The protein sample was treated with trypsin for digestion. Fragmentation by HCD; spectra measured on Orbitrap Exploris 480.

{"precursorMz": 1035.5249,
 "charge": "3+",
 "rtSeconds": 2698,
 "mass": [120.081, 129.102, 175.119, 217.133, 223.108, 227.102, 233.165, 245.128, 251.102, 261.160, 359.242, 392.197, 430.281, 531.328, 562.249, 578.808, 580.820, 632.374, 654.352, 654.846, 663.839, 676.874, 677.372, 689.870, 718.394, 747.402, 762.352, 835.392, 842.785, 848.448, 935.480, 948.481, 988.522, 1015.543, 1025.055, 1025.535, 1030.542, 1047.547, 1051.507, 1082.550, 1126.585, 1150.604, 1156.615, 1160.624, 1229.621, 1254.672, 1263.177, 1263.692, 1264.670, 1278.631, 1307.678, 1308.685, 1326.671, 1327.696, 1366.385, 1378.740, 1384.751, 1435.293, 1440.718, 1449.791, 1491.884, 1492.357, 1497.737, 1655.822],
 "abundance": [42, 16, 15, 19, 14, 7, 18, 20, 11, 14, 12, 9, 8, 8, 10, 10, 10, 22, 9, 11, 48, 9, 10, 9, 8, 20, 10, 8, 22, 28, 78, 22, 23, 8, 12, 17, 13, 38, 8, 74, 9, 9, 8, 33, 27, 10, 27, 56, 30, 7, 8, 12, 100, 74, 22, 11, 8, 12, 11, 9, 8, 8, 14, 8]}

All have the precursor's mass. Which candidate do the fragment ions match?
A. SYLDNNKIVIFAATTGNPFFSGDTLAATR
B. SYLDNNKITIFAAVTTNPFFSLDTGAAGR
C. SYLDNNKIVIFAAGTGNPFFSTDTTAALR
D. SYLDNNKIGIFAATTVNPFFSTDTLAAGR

C; SYLDNNKIVIFAAGTGNPFFSTDTTAALR.

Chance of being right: 0.99
Explained peaks: {"175.119": "y1 +R", "359.242": "y3 +AL", "430.281": "y4 +A", "531.328": "y5 +T", "632.374": "y6 +T", "747.402": "y7 +D", "848.448": "y8 +T", "935.480": "y9 +S", "1082.550": "y10 +F", "1229.621": "y11 +F", "1326.671": "y12 +P", "663.839": "y12++", "1440.718": "y13 +N", "1497.737": "y14 +G", "1655.822": "y16 +GT", "251.102": "b2 +SY", "835.392": "b7", "948.481": "b8 +I", "1047.547": "b9 +V", "1160.624": "b10 +I", "580.820": "b10++", "654.352": "b11++ +F", "1378.740": "b12 +A", "689.870": "b12++", "1449.791": "b13 +A", "1126.585": "y22-H2O++", "1278.631": "b24-H2O++", "223.108": "a2", "217.133": "internal PF-CO", "233.165": "internal IF-CO", "245.128": "internal PF", "261.160": "internal IF", "392.197": "internal PFF", "120.081": "imm. F"}